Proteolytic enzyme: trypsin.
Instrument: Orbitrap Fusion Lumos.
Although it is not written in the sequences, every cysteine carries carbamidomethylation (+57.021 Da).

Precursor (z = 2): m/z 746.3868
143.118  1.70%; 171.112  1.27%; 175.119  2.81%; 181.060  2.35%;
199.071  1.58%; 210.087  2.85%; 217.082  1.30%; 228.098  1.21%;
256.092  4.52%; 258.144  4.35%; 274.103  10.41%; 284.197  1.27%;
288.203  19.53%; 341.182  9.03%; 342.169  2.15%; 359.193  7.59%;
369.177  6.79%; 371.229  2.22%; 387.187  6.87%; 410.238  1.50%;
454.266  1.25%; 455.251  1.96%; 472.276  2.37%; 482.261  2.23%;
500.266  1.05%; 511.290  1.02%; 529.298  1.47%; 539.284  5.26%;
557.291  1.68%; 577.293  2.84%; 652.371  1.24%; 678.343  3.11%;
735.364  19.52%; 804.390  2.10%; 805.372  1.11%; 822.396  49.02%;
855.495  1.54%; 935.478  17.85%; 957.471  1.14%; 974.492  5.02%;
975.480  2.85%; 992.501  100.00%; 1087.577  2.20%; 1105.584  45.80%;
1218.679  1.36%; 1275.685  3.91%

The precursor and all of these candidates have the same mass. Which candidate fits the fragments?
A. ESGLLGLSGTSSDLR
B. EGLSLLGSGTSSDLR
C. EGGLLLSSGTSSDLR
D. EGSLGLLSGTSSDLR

Option A: ESGLLGLSGTSSDLR.

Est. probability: 99%
Peak labels:
ion	m/z
y1	175.119
y2	288.203
y5	577.293
y6	678.343
y7	735.364
y8	822.396
y9	935.478
y10	992.501
y11	1105.584
y12	1218.679
y13	1275.685
b2	217.082
b3	274.103
b4	387.187
b5	500.266
b6	557.291
y8-H2O	804.390
y8-NH3	805.372
y10-H2O	974.492
y10-NH3	975.480
y11-H2O	1087.577
b2-H2O	199.071
b3-H2O	256.092
b4-H2O	369.177
b5-H2O	482.261
b6-H2O	539.284
b7-H2O	652.371
a4	359.193
a5	472.276
a6	529.298
int GL-CO	143.118
int GL	171.112
int SGL	258.144
int GLL	284.197
int SGLL	371.229